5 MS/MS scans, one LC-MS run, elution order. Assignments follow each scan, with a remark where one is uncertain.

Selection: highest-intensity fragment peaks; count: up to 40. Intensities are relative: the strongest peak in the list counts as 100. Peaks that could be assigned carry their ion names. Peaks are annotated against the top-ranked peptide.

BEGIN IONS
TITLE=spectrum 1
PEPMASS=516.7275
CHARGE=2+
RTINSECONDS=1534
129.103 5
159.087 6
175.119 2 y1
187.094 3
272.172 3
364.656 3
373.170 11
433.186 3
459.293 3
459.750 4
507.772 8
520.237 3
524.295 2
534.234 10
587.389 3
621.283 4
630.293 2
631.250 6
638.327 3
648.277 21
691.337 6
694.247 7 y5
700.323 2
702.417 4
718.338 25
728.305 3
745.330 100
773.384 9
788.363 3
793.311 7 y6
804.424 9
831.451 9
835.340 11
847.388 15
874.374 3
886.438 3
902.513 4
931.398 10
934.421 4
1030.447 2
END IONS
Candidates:
1) (-17.03)-QKVDDC(+57.02)ER | 90%
Formula: C40H65N13O17S; Backbone bonds with an ion: 3 of 7; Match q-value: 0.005; Order not fixed by the main ion series: Q1-K2, D4-E7

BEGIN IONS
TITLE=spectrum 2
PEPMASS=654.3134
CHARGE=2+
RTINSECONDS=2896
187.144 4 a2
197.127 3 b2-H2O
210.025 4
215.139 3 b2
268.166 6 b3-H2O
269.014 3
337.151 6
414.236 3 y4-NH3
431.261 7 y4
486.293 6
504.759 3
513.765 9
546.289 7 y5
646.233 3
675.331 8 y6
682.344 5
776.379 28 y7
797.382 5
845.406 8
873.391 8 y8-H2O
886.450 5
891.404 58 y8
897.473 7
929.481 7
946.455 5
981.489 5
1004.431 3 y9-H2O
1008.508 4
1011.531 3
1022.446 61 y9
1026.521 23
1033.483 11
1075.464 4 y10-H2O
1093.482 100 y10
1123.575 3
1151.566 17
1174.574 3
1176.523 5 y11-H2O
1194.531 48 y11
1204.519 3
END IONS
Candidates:
1) ITAMDTEDQGVK | 99%
Formula: C53H90N14O22S; Backbone bonds with an ion: 8 of 11; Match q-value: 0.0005; Order not fixed by the main ion series: Q9-K12

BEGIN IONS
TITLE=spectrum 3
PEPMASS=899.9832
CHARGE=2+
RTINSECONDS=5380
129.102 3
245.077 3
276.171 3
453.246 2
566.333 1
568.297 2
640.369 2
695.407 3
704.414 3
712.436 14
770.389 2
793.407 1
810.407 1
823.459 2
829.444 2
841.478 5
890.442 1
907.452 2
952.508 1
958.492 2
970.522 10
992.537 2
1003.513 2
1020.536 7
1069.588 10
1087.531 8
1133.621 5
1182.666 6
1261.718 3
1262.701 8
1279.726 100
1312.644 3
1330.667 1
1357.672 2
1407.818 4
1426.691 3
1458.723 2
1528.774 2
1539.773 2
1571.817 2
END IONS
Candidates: not identified

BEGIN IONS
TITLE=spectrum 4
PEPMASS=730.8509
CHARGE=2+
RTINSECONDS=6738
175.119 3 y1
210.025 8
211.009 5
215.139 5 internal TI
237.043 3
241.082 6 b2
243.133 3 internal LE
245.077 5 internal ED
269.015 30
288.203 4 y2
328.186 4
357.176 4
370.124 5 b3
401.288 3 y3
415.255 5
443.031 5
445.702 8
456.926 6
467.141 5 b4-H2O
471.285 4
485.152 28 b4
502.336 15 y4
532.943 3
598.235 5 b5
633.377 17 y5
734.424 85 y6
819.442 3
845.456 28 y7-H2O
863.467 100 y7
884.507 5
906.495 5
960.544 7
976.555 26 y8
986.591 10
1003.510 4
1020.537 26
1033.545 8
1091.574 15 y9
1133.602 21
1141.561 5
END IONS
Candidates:
1) (-17.03)-QEEDLETMTILR | 99%
Formula: C61H101N15O24S; Backbone bonds with an ion: 10 of 11; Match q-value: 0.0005; Order not fixed by the main ion series: Q1-E2

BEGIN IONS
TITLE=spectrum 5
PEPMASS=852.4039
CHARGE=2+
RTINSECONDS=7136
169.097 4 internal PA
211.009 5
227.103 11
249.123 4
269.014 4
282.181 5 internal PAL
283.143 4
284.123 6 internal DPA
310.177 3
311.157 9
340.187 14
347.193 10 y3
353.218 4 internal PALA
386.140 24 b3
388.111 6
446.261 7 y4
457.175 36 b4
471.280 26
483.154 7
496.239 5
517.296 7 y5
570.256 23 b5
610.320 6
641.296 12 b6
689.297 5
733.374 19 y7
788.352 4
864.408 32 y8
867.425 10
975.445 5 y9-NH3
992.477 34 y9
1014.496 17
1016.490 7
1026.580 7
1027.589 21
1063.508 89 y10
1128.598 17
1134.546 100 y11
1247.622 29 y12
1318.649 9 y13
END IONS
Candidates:
1) (+42.01)-MDPALAAQMSEAVAEK | 99%
Formula: C71H118N18O26S2; Backbone bonds with an ion: 10 of 15; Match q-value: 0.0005; Order not fixed by the main ion series: M1-P3, S10-E11, A14-K16

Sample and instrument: The material is from Homo sapiens. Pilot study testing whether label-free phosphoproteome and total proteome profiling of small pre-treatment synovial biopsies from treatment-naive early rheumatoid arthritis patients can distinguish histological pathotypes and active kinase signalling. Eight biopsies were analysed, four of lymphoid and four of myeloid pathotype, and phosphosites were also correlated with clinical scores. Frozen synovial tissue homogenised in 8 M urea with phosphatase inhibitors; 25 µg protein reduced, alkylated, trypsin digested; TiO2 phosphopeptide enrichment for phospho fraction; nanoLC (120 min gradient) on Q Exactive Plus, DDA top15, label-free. The sample: material: synovial tissue biopsy; clinical group: rheumatoid arthritis, lymphoid pathotype; treatment: none (treatment-naive); extract: total proteome. Cleaved with trypsin.